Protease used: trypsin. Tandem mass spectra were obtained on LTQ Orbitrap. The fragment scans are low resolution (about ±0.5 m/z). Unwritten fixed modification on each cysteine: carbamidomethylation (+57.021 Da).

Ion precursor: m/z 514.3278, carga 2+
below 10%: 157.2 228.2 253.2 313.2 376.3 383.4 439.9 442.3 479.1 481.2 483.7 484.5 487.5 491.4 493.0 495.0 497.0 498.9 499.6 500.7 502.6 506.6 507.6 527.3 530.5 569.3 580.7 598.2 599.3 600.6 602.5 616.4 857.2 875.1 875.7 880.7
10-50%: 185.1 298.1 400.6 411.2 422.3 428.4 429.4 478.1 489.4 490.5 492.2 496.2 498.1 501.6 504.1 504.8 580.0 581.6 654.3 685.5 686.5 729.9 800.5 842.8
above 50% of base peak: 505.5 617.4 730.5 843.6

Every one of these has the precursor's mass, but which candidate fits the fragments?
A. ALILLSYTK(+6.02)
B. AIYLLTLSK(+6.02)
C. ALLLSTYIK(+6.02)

ALLLSTYIK(+6.02), candidate C. Matched b and y ion counts: 10 for A, 5 for B and 13 for C.

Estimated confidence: confident, 99%
Annotation: y7 = 843.6, p-H2O^2 = 505.5, y6 = 730.5, y5 = 617.4, b4 or y3-H2O = 411.2, y7^2 = 422.3, b3 = 298.1, b2 = 185.1, b6 = 599.3, y4 = 530.5, a2 = 157.2